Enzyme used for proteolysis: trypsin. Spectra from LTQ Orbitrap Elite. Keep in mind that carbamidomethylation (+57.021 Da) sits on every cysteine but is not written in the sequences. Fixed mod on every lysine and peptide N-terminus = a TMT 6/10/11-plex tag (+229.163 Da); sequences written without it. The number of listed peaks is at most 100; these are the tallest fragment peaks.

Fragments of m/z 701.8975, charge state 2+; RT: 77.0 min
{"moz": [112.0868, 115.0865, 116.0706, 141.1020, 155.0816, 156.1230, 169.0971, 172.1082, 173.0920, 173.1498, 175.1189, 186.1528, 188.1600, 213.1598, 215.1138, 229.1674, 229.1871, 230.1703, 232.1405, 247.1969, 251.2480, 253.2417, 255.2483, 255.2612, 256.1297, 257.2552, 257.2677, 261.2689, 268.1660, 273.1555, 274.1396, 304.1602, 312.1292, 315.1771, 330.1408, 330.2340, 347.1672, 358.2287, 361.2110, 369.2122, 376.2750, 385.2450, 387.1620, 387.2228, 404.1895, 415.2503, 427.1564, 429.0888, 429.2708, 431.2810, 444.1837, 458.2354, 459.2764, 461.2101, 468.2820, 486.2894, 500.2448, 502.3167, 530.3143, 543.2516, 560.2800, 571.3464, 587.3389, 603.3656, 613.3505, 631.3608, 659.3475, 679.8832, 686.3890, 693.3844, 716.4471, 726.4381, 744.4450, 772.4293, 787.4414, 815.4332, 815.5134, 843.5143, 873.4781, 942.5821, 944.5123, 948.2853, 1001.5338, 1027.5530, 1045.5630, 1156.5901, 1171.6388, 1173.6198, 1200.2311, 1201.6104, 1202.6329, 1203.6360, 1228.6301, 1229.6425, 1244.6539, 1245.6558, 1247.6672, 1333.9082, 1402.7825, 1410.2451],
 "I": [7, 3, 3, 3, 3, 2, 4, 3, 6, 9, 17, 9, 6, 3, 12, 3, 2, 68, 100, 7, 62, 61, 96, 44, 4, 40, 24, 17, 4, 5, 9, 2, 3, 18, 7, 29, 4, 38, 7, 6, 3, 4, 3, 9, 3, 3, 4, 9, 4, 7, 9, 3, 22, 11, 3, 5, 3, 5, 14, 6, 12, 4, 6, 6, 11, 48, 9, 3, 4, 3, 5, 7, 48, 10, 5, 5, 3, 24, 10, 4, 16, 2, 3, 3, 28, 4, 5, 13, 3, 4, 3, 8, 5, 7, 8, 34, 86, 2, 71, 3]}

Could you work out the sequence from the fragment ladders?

The precursor at m/z 701.8975, charge 2+, has a neutral mass of 1401.780 Da.

The y-ion series, read from the C-terminus, with a start of 19.018 (water plus a proton):
y1 175.1189: +156.1011 = R
y2 232.1405: +57.0216 = G
y3 347.1672: +115.0267 = D
y4 404.1895: +57.0223 = G
y5 461.2101: +57.0206 = G
y6 560.2800: +99.0699 = V
y7 659.3475: +99.0675 = V
y8 772.4293: +113.0818 = L/I
y9 873.4781: +101.0488 = T
y10 944.5123: +71.0342 = A
y11 1045.5630: +101.0507 = T
What is left from the last y ion to MH+: 357.22 = Q with the terminal +229.16

b ions, from the N-terminus, starting at a proton (1.007):
b1 358.2287: +357.2214 = Q with the terminal +229.16
b2 459.2764: +101.0477 = T
b3 530.3143: +71.0379 = A
b4 631.3608: +101.0465 = T
b5 744.4450: +113.0842 = L/I
b6 843.5143: +99.0693 = V
b7 942.5821: +99.0678 = V

The spectrum is assigned to QTATLVVGGDGR, calculated mass 1401.778 Da. The ladders do not distinguish L from I.

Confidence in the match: 99%
Fragment assignments: 112.0868 R-NH3 immonium; 175.1189 y1; 215.1138 y2-NH3; 230.1703 whole tag; 232.1405 y2; 256.1297 int(TAT-H2O); 274.1396 int(TAT); 330.1408 y3-NH3; 330.2340 a1; 347.1672 y3; 358.2287 b1; 385.2450 int(ATLV); 387.1620 y4-NH3; 387.2228 int(TATL); 404.1895 y4; 431.2810 a2; 444.1837 y5-NH3; 459.2764 b2; 461.2101 y5; 502.3167 a3; 530.3143 b3; 543.2516 y6-NH3; 560.2800 y6; 603.3656 a4; 613.3505 b4-H2O; 631.3608 b4; 659.3475 y7; 693.3844 p-NH3++; 716.4471 a5; 726.4381 b5-H2O; 744.4450 b5; 772.4293 y8; 815.5134 a6; 843.5143 b6; 873.4781 y9; 942.5821 b7; 944.5123 y10; 1027.5530 y11-H2O; 1045.5630 y11; 1402.7825 p